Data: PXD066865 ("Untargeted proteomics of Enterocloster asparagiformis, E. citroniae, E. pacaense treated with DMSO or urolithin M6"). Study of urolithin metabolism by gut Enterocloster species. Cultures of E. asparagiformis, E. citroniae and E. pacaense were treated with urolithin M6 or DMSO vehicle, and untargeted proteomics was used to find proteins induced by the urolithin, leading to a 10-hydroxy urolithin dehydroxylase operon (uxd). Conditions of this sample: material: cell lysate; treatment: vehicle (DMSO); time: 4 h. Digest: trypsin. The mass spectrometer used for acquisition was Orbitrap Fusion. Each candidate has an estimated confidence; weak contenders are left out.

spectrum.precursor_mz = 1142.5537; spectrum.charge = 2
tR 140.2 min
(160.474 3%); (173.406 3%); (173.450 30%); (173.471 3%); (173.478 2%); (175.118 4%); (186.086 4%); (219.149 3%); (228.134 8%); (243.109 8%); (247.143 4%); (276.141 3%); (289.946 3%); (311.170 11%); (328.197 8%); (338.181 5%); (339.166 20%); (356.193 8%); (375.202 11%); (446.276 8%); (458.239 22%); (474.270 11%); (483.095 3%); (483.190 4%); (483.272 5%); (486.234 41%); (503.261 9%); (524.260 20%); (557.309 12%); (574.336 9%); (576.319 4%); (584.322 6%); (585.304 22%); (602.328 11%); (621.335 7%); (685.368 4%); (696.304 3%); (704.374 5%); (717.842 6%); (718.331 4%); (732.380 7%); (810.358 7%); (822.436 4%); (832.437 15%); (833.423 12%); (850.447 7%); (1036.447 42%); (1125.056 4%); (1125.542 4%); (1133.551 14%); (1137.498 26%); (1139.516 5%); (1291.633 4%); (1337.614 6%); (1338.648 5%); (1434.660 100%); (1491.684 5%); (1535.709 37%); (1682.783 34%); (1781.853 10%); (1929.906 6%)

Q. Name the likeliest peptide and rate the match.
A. QGGLFVFTPSITPENGDWYR
Confidence in the match: 99%

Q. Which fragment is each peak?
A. {"y1": 175.118, "b2": 186.086, "FV-28 internal": 219.149, "GGL internal": 228.134, "b3": 243.109, "FV internal": 247.143, "a4": 328.197, "y2": 338.181, "b4-17": 339.166, "b4": 356.193, "GGLF internal": 375.202, "b5-17": 486.234, "b5": 503.261, "y3": 524.260, "a6": 574.336, "b6-18": 584.322, "b6-17": 585.304, "b6": 602.328, "y5": 696.304, "y12^2": 717.842, "b7-17": 732.380, "y6": 810.358, "b8-18": 832.437, "b8-17": 833.423, "b8": 850.447, "y8": 1036.447, "prec-18^2": 1133.551, "y9": 1137.498, "y11": 1337.614, "y12": 1434.660, "y13": 1535.709, "y14": 1682.783, "y15": 1781.853, "b18-17": 1929.906}

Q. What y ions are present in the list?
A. y1, y2, y3, y5, y6, y8, y9, y11, y12, y13, y14 and y15.

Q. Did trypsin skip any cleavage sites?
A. None present.